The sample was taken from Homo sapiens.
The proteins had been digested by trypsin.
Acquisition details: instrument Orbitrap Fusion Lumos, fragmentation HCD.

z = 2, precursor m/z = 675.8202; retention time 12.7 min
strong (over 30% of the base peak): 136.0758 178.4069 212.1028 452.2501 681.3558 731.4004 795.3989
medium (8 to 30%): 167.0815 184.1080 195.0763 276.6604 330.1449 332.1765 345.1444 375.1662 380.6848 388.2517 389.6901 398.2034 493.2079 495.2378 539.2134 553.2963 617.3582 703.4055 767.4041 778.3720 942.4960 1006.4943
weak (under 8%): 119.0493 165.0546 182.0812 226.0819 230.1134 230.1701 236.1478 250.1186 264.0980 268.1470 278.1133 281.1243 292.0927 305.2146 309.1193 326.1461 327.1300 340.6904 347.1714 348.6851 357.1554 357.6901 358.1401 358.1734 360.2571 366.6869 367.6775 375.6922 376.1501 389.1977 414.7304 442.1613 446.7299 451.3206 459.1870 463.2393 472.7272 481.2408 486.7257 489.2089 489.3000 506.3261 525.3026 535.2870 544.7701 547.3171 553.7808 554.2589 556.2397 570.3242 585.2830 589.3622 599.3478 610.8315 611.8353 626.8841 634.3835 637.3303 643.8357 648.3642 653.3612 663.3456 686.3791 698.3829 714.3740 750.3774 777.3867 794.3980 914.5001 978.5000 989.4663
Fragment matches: {"182.08": "y1", "345.14": "y2", "459.19": "y3", "556.24": "y4", "452.25": "b1", "553.30": "b2", "681.36": "b3", "795.40": "b4", "1006.49": "b6", "442.16": "y3-NH3", "539.21": "y4-NH3", "489.30": "b2-CH4SO", "535.29": "b2-H2O", "617.36": "b3-CH4SO", "663.35": "b3-H2O", "731.40": "b4-CH4SO", "777.39": "b4-H2O", "778.37": "b4-NH3", "942.50": "b6-CH4SO", "989.47": "b6-NH3", "525.30": "a2", "653.36": "a3", "767.40": "a4", "978.50": "a6", "326.15": "internal NPN", "375.17": "internal PNY", "489.21": "internal NPNY", "136.08": "Imm-Y", "305.21": "intact tag"}
Ranked matches:
* [+304.2071]-M[+15.9949]TQNPNYY (99%)
Chemical formula: C53[13C]7H88N12[15N]2O19S
Monoisotopic mass: 1349.6246 Da
Intensity explained: 48%
Bond coverage: 7 of 7
Protein: U5 small nuclear ribonucleoprotein 200 kDa helicase (SNRNP200, O75643)
Protein positions: 1764-1771
Species: Homo sapiens
Observed mass: 1349.626 Da
Termini: one end was not made by the enzyme
Order not shown by the fragments: none